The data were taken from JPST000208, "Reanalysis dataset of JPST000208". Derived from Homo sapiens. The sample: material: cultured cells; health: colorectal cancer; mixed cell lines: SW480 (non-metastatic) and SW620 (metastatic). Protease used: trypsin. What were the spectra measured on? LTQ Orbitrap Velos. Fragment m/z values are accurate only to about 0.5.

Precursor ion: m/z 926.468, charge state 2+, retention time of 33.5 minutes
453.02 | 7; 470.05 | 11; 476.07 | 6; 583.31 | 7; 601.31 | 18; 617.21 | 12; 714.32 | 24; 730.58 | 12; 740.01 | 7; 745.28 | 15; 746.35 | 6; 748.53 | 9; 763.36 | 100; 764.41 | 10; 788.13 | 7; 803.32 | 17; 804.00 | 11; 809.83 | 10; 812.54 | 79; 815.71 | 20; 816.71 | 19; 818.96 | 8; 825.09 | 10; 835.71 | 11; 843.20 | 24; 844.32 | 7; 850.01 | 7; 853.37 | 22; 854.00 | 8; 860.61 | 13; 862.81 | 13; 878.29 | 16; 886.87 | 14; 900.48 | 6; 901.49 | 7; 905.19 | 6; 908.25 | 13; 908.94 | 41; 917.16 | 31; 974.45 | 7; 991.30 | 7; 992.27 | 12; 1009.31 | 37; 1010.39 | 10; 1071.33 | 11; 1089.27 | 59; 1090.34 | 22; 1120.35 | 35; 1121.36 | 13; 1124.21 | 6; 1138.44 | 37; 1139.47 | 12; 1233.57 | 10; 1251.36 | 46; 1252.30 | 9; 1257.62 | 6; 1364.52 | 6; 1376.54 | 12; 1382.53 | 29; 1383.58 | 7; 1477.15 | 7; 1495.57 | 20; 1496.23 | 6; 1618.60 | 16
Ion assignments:
ion	m/z
y4	476.07
y7 +GTE	763.36
y8 +D	878.29
y9 +M	1009.31
y10 +E	1138.44
y11 +I	1251.36
y12 +M	1382.53
y13 +L	1495.57
y13^2	748.53
y14^2 +K	812.54
b4	470.05
b5 +M	601.31
b6 +I	714.32
b7 +E	843.20
b8 +M	974.45
b9 +D	1089.27
b12 +GTE	1376.54
b14 +NK	1618.60
b14^2	809.83
b15^2 +S	853.37
y7-18	745.28
y9-18	991.30
y9-17	992.27
y12-18	1364.52
b4-17	453.02
b5-18	583.31
b9-18	1071.33
precursor-18^2	917.16
y7 iso1	764.41
b7 iso1	844.32
y9 iso1	1010.39
b9 iso1	1090.34
y10 iso1	1139.47
y11 iso1	1252.30
y12 iso1	1383.58
Sequence: IDKLMIEMDGTENKSK (near certain)
Elemental formula: C77H134N20O28S2
Monoisotopic mass: 1850.9118 Da
Intensity explained: 68%
Bonds covered: 11 of 15
Source protein: Alpha-enolase (ENO1, P06733)
Location: 90-105
Species: Homo sapiens
Precursor neutral mass: 1850.921 Da
Order taken from the database: I1-D2, G10-E12, N13-K14